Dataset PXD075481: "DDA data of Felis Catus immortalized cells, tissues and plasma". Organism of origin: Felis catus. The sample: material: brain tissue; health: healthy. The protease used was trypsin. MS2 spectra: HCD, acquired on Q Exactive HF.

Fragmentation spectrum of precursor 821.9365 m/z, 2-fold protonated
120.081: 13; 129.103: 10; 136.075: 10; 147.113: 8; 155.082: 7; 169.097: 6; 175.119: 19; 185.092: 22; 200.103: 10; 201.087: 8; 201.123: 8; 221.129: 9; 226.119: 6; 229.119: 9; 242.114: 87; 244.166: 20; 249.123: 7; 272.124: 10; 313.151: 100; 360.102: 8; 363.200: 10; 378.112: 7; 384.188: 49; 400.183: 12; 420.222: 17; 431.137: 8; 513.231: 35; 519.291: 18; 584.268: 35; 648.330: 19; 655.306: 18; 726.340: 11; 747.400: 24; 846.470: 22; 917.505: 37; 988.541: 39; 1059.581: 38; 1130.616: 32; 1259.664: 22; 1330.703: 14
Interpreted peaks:
175.12: y1 +R
363.20: y3 +ST
420.22: y4 +G
519.29: y5 +V
648.33: y6 +E
747.40: y7 +V
846.47: y8 +V
917.51: y9 +A
988.54: y10 +A
1059.58: y11 +A
1130.62: y12 +A
1259.66: y13 +E
1330.70: y14 +A
185.09: b2 +[+42.0106]-AA
242.11: b3 +G
313.15: b4 +A
384.19: b5 +A
513.23: b6 +E
584.27: b7 +A
655.31: b8 +A
726.34: b9 +A
200.10: int. AGA
201.09: int. AE
201.12: int. VE-CO
229.12: int. VE
272.12: int. AAE
Peptide candidates:
1. [+42.0106]-AAGAAEAAAAVVEVGSTR - 99%
Mods: acetylation on the N-terminus
Molecular formula: C68H115N21O26
Error: +16.0 ppm
Explained intensity: 85%
Bonds covered: 15 of 17
Observed mass: 1641.858 Da
Order not fixed by the main ion series: A1-A2, S16-T17